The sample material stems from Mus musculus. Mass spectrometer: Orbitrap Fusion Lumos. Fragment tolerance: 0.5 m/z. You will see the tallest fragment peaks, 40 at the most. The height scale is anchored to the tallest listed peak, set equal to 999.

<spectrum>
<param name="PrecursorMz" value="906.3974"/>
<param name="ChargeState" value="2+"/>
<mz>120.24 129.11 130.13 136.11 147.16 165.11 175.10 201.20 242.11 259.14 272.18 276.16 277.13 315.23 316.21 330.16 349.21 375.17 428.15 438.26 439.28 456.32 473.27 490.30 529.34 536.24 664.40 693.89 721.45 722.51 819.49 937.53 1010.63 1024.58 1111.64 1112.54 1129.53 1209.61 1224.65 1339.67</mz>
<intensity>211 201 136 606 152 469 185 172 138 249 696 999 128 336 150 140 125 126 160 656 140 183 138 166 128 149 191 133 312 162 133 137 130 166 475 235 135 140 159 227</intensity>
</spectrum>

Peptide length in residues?
Peptide length = 16 residues.

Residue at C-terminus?
Arginine [R].

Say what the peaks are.
175.10 -> y1 +R | 272.18 -> y2 +P | 536.24 -> y4 +PS[Phospho] | 819.49 -> y7 +GPE | 1209.61 -> y11 | 276.16 -> b2 +FQ | 375.17 -> b3 +V | 490.30 -> b4 +D | 438.26 -> y4-H3PO4 | 664.40 -> y6-H3PO4 | 721.45 -> y7-H3PO4 | 937.53 -> y9-H3PO4 | 1024.58 -> y10-H3PO4 | 1111.64 -> y11-H3PO4 | 1224.65 -> y12-H3PO4 | 1339.67 -> y13-H3PO4 | 259.14 -> b2-NH3 | 473.27 -> b4-NH3 | 1129.53 -> b11-H2O | 722.51 -> y7-H3PO4 M+1 | 1112.54 -> y11-H3PO4 M+1

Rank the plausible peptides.
FQVDISSSEGPEPS[Phospho]PR (0.99)

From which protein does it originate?
Serine/threonine-protein kinase BRSK1 (Brsk1, Q5RJI5), residues 663 to 678.

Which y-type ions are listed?
y1, y2, y4, y7 and y11.

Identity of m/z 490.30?
The peak at m/z 490.30 is assigned to b4, which represents the first 4 residues (FQVD), charge 1+.

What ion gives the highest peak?
The m/z 276.16 peak is b2, meaning the first 2 residues (FQ), charge 1+.